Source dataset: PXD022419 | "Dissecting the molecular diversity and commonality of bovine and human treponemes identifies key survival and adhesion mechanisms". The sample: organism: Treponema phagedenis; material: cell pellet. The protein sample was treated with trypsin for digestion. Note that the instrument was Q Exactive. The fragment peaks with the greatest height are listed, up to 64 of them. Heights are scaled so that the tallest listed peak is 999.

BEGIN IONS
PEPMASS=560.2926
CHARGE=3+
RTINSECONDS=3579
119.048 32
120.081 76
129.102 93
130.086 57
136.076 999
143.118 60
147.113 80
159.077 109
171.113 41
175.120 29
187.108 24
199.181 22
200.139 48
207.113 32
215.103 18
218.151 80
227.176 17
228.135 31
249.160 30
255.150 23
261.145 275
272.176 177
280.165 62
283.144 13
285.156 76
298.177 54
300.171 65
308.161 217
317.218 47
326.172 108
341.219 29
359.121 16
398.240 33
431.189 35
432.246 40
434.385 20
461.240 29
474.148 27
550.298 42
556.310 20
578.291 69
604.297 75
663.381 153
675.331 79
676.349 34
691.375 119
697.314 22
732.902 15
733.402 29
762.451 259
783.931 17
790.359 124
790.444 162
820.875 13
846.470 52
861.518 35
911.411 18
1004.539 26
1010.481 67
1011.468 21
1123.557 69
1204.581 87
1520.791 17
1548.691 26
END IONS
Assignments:
- 129.102: y1-H2O
- 130.086: y1-NH3
- 147.113: y1
- 159.077: b2
- 200.139: y2-H2O
- 218.151: y2
- 317.218: y3
- 432.246: y4
- 556.310: b6
- 604.297: y6
- 675.331: y7
- 911.411: y9
- 1004.539: b10
- 1010.481: y10
- 1123.557: y11
- 1520.791: y15
Best hit: SAGINLIVVDAGDDVAK and a sodium ion in place of a proton (+21.982 Da), position not fixed by the fragments
Est. probability: 0.90
Also possible: none close
Neutral mass: 1677.856 Da